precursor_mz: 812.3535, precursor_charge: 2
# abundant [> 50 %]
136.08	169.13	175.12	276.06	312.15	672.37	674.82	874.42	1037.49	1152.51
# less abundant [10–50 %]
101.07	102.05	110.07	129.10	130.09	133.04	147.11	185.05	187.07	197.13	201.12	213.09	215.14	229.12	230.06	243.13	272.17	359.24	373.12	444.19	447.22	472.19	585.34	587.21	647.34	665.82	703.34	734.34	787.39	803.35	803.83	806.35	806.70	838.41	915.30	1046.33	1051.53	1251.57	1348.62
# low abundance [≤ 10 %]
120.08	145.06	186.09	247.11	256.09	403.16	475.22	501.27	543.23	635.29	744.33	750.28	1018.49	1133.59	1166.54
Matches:
1. C(cam)DPVDYSN(deam)SPEALR, 99%
Mods: carbamidomethylation on C1 and deamidation on N8 | Calculated monoisotopic mass: 1622.6883 Da | Mass error: +2.6 ppm | Cleavages seen: 10 of 13 | Protein match: Very long chain fatty acid elongase 1 (ELOVL1, Q9BW60) | Position in protein: 93-106
Annotated peaks:
ion	m/z
y1+	175.12
y3+	359.24
y5+	585.34
y6+	672.37
y7+	787.39
y8+	874.42
y9+	1037.49
y10+	1152.51
y11+	1251.57
y12+	1348.62
y12++	674.82
b2+	276.06
b3+	373.12
b4+	472.19
b5+	587.21
b6+	750.28
y12-H2O++	665.82
a1+	133.04
a4+	444.19
precursor-H2O++	803.35
precursor-NH3++	803.83
int(PV-CO)	169.13
int(PV)	197.13
int(DP)	213.09
int(DPV)	312.15
int(PVDY)	475.22
E immonium	102.05
Y immonium	136.08

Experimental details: Sample species: Homo sapiens. Sample details: material: colorectal tissue, microdissected cells (FFPE); clinical group: adenoma. The digestion used trypsin. MS2 fragmentation method: HCD.